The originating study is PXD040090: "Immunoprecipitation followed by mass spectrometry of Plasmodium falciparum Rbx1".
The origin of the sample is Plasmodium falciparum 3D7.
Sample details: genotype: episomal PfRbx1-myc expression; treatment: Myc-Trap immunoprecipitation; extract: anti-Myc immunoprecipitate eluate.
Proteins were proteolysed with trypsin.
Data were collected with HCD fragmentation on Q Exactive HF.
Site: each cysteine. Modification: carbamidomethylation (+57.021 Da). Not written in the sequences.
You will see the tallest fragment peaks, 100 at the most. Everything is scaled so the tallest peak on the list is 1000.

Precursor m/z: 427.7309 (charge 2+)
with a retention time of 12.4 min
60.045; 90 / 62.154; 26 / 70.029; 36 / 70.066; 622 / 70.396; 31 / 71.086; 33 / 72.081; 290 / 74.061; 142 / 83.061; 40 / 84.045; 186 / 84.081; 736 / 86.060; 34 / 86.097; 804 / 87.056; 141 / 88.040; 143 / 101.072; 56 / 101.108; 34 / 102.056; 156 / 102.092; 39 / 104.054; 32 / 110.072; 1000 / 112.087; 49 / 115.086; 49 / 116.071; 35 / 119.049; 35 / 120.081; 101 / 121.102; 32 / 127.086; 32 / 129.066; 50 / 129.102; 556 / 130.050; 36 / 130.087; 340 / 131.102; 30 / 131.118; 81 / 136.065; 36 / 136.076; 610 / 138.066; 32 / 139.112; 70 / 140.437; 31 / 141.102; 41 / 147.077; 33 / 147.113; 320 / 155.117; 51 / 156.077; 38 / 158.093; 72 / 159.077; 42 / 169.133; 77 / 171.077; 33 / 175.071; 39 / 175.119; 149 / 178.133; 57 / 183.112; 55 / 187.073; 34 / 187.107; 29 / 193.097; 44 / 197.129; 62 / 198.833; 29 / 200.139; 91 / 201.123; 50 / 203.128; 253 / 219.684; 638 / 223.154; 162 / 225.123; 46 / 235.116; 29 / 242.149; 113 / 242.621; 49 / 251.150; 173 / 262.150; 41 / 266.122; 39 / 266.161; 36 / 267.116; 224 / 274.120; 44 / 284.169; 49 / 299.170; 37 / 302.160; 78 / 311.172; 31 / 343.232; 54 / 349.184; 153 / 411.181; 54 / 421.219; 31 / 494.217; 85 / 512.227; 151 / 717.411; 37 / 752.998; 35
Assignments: 147.113 = y(1), 343.232 = y(3), 251.150 = b(2), 411.181 = b(3), 512.227 = b(4), 129.102 = y(1)-H2O, 130.087 = y(1)-NH3, 494.217 = b(4)-H2O, 223.154 = a(2), 70.066 = imm. P, 72.081 = imm. V, 74.061 = imm. T, 84.081 = imm. K-NH3, 86.097 = imm. L/I, 101.108 = imm. K, 110.072 = imm. H
Likeliest peptide: HLCTPVK
Match confidence: 0.90
Other candidates: none in contention
Elemental formula: C37H63N11O10S
Calculated monoisotopic mass: 853.4480 Da
Share of listed intensity explained: 51%
Bond coverage: 4 of 6
Source protein: Asparagine-rich protein (PF3D7_0410800, Q9U0I0)
Protein positions: 665-671
Species: Plasmodium falciparum